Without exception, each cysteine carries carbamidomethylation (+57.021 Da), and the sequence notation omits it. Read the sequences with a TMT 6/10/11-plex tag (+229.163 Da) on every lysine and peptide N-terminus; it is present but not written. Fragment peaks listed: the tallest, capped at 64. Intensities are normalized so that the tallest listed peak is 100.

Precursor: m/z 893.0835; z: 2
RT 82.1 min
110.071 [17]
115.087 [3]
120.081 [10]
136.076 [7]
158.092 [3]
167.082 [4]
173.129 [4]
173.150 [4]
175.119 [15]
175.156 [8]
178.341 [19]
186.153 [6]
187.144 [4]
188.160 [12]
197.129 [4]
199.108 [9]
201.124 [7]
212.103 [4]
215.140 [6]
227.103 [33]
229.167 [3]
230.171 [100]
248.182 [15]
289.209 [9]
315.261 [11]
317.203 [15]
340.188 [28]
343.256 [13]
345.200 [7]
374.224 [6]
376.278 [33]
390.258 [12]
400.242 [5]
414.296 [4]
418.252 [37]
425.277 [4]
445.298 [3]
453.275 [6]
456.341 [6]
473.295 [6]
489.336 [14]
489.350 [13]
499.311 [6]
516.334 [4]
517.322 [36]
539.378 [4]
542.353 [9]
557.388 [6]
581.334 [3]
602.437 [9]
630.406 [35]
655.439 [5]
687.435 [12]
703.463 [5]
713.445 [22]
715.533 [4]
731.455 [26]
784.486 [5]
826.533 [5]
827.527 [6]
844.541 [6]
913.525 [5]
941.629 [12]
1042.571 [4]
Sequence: STVLTIPEIIIK, very high, 99%
Precursor mass error: +5.4 ppm
Matched intensity: 54%
Bond coverage: 8 of 11
Precursor neutral mass: 1784.152 Da
Ions assigned:
m/z 376.278: y1
m/z 715.533: y4
m/z 941.629: y6
m/z 317.203: b1
m/z 418.252: b2
m/z 517.322: b3
m/z 630.406: b4
m/z 731.455: b5
m/z 844.541: b6
m/z 400.242: b2-H2O
m/z 499.311: b3-H2O
m/z 713.445: b5-H2O
m/z 826.533: b6-H2O
m/z 289.209: a1
m/z 390.258: a2
m/z 703.463: a5
m/z 340.188: int IPE
m/z 425.277: int LTIP
m/z 453.275: int IPEI
m/z 230.171: tag ion

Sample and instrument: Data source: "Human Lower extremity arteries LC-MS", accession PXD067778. The sample was prepared from Homo sapiens. Experimental condition: material: lower extremity artery. Enzymatic digestion was performed using trypsin. Data were collected with HCD fragmentation on TripleTOF 5600.